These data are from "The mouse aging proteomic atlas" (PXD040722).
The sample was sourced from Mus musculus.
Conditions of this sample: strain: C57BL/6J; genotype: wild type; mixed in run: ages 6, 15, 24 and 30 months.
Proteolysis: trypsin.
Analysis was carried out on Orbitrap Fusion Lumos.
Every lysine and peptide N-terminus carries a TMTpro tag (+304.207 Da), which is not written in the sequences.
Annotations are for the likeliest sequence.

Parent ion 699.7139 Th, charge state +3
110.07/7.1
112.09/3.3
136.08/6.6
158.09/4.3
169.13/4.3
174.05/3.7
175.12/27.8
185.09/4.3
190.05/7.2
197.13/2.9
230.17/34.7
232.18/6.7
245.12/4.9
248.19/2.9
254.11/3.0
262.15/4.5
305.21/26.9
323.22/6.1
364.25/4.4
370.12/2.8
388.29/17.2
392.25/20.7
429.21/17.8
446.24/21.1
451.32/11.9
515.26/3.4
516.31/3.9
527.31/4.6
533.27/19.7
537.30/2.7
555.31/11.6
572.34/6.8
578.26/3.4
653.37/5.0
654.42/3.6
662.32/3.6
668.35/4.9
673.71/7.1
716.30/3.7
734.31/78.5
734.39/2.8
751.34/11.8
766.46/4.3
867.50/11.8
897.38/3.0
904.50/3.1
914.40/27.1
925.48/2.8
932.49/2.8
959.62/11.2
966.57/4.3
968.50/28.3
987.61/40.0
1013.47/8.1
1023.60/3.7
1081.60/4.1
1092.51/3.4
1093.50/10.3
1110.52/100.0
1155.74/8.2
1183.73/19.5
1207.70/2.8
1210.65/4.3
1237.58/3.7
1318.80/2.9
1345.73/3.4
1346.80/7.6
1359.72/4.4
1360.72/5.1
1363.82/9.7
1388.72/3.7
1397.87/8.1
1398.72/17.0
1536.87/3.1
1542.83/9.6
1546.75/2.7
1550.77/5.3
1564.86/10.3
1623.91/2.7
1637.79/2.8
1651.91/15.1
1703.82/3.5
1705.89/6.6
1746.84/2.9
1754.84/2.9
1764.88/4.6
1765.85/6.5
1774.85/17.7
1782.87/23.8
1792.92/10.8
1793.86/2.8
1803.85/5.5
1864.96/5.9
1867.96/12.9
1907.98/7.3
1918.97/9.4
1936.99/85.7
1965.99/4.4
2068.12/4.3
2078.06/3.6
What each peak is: immonium R-NH3 (112.09) | immonium Y (136.08) | y1-NH3 (158.09) | PV-CO internal (169.13) | y1 (175.12) | SP internal (185.09) | PV internal (197.13) | y2-NH3 (245.12) | y2 (262.15) | whole tag (305.21) | a1 (364.25) | b1 (392.25) | y4-NH3 (429.21) | y4 (446.24) | y5-H2O (515.26) | a2 (527.31) | y5 (533.27) | b2-H2O (537.30) | b2 (555.31) | PVYW[Dioxidation] internal (578.26) | y6-NH3 (734.31) | y6 (751.34) | y7-NH3 (897.38) | y7 (914.40) | a3 (959.62) | b3 (987.61) | y8 (1013.47) | y9-H2O (1092.51) | y9-NH3 (1093.50) | y9 (1110.52) | a5 (1155.74) | b5 (1183.73) | a6 (1318.80) | b6 (1346.80) | a7 (1536.87) | y10 (1542.83) | b7 (1564.86) | y11 (1705.89)
Suggested sequence: SYKPVYW[Dioxidation]SPSSR (prob. 0.90)
Chemical formula: C84[13C]14H147N19[15N]4O27; Calculated mass: 2096.1188 Da; Precursor error: +0.5 ppm; Explained intensity: 52%; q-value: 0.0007; Protein's organism: Mus musculus; Order not fixed by the main ion series: P9-S10